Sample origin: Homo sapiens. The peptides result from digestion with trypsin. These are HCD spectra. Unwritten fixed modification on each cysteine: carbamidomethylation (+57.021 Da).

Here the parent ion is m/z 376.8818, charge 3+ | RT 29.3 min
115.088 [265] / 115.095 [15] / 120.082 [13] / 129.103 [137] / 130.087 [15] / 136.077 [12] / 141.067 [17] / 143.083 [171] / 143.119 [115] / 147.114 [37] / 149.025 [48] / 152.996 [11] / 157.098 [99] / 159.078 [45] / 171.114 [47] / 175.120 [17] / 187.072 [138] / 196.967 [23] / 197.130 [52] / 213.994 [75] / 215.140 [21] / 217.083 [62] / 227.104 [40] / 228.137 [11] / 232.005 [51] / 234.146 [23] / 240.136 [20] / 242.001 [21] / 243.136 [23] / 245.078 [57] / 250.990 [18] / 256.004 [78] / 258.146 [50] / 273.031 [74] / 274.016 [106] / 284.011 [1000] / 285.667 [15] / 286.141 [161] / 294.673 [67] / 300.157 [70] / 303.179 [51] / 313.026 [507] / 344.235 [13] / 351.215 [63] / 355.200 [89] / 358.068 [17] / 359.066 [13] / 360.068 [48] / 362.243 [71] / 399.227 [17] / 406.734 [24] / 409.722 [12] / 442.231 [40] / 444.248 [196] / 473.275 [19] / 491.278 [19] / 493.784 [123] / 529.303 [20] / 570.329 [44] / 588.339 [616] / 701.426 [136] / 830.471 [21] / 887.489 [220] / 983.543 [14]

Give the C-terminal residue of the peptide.
Lysine, symbol K.

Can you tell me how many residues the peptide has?
11 amino acid residues.

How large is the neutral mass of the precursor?
Applying (m/z − 1.00728) × 3 yields 1127.624 Da.

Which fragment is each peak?
a2 (115.088) | y1-H2O (129.103) | y1-NH3 (130.087) | b2 (143.083) | y1 (147.114) | int. AVG (228.137) | y2 (234.146) | y5-H2O²⁺ (285.667) | int. VGE (286.141) | y5²⁺ (294.673) | int. GEL (300.157) | y3-H2O (344.235) | y6²⁺ (351.215) | int. PEK (355.200) | y3 (362.243) | int. VGEL (399.227) | y7-H2O²⁺ (406.734) | int. PEKS (442.231) | y8²⁺ (444.248) | y4-H2O (473.275) | y9²⁺ (493.784) | y10²⁺ (529.303) | y5-H2O (570.329) | y5 (588.339) | y6 (701.426) | y7 (830.471) | y8 (887.489)

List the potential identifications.
AAVGELPEKSK
Probability: 0.99